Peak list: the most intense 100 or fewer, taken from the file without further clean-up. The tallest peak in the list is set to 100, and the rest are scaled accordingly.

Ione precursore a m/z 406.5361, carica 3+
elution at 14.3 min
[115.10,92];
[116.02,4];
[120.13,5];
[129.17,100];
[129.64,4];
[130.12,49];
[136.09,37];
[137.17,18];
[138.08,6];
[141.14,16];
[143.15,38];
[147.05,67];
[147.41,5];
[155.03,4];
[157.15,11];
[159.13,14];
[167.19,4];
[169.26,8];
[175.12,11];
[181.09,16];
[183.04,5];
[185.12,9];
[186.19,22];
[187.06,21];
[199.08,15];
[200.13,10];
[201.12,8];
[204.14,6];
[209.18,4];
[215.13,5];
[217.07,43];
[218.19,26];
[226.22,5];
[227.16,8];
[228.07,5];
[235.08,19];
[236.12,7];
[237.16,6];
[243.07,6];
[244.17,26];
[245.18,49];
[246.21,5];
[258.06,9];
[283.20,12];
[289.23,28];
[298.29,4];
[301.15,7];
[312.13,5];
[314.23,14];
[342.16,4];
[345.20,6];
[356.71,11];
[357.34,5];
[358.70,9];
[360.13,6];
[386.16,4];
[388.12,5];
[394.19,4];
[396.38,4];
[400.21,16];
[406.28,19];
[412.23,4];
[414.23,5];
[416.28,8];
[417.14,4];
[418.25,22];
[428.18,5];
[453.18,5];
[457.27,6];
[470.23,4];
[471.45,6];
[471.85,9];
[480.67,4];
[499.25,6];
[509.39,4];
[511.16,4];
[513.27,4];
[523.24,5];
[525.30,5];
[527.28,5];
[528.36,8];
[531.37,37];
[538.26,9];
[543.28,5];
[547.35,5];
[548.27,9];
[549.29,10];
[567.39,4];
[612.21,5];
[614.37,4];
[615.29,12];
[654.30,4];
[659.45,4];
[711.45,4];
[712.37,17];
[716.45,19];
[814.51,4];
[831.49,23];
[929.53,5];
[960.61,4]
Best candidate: AADEDGKIEAAK
Chance of being right: 0.99
Elemental formula: C50H84N14O21
Theoretical neutral mass: 1216.5935 Da
Precursor error: -5.8 ppm
Matched intensity: 40%
Bond coverage: 10 of 11
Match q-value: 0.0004
Protein match: Heat shock protein 70 (AB1Y20_014530, A0AB34IAS9)
Protein positions: 490-501
Taxon: Prymnesium parvum
Fragment assignments:
- 115.10: a(2)
- 129.17: y(1)-H2O
- 143.15: b(2)
- 147.05: y(1)
- 218.19: y(2)
- 258.06: b(3)
- 289.23: y(3)
- 358.70: y(7)++
- 400.21: y(4)-H2O
- 416.28: y(8)++
- 418.25: y(4)
- 471.85: y(9)-H2O++
- 531.37: y(5)
- 538.26: y(10)++
- 659.45: y(6)
- 716.45: y(7)
- 831.49: y(8)
- 929.53: b(9)
- 960.61: y(9)

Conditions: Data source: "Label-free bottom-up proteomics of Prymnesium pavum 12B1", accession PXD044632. The origin of the sample is Prymnesium parvum. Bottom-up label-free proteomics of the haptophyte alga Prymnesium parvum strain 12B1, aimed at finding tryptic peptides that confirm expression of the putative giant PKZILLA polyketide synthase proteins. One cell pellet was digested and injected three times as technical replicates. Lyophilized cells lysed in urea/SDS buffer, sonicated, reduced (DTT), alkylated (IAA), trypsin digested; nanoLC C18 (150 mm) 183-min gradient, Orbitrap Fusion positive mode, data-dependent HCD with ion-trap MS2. Sample conditions: strain: 12B1; material: lyophilized cell pellet; extract: tryptic peptides (urea/SDS lysate). For digestion, trypsin was used. Data were collected with HCD fragmentation on Orbitrap Fusion. Fragment m/z values are accurate only to about 0.5.